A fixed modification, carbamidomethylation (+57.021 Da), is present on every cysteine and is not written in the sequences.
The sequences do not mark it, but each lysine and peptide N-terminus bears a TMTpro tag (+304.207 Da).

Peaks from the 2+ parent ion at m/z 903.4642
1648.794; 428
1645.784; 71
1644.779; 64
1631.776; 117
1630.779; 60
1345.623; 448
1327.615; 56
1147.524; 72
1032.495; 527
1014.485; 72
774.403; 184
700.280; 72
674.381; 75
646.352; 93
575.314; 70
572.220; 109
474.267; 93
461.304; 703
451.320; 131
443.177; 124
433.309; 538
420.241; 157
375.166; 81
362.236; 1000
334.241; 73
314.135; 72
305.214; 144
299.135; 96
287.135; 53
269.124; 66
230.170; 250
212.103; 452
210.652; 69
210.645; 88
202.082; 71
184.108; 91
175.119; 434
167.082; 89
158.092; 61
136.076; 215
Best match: GVPTDEEQATGLER
Match confidence: very strong
Mods: only the fixed ones
Calculated mass: 1804.9128 Da
Precursor mass error: +0.6 ppm
Share of listed intensity explained: 65%
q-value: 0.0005
From protein: Cytochrome c oxidase subunit 5B, mitochondrial (Cox5b, P12075)
Location: 36-49
Observed mass: 1804.914 Da
Specificity: one end was not made by the enzyme
Order taken from the database: P3-T4, G11-E13
Ion assignments: 175.119 y1, 474.267 y4, 575.314 y5, 646.352 y6, 774.403 y7, 1032.495 y9, 1147.524 y10, 1345.623 y12, 362.236 b1, 461.304 b2, 158.092 y1-NH3, 287.135 y2-NH3, 1014.485 y9-H2O, 1327.615 y12-H2O, 334.241 a1, 433.309 a2, 314.135 internal-PTD, 443.177 internal-PTDE, 572.220 internal-PTDEE, 700.280 internal-PTDEEQ, 305.214 intact tag

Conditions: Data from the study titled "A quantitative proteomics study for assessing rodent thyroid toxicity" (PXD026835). The analysed material came from Rattus norvegicus. Conditions of this sample: strain: Wistar (RjHan:WI), male; material: liver; fraction: 2. Digestion: trypsin. Tandem mass spectra were obtained on Q Exactive HF by means of HCD fragmentation.